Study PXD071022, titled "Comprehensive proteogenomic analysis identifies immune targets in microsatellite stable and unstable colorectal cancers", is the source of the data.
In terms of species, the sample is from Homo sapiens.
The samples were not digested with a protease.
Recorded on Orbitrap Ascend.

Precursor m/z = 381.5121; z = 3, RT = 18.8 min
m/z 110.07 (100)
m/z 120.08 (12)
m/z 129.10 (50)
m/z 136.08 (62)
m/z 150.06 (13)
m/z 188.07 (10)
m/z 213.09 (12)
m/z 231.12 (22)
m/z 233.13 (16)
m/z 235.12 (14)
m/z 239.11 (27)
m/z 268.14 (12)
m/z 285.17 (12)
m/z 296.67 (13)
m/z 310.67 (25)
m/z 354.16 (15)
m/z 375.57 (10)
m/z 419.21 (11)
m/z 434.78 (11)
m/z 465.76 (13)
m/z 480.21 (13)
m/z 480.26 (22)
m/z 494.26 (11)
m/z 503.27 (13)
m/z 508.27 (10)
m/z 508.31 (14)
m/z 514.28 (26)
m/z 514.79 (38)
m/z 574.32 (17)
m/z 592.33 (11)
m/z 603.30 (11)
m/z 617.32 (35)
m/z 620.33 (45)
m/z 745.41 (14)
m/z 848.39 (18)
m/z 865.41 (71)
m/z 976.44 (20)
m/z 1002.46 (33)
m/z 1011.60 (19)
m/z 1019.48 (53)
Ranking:
- QRPTHMNQM | 0.99
Elemental formula: C45H75N17O14S2
Error: +2.1 ppm
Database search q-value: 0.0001
Source protein: Tyrosine-protein kinase JAK2 (JAK2, O60674)
Position in protein: 527-535
Taxon: Homo sapiens
Peak labels:
mz,ion
110.07,imm H
150.06,y(1)
268.14,b(2)-NH3
285.17,b(2)
310.67,b(5) 2+
592.33,a(5)
603.30,b(5)-NH3
620.33,b(5)
848.39,b(7)-NH3
865.41,b(7)
976.44,b(8)-NH3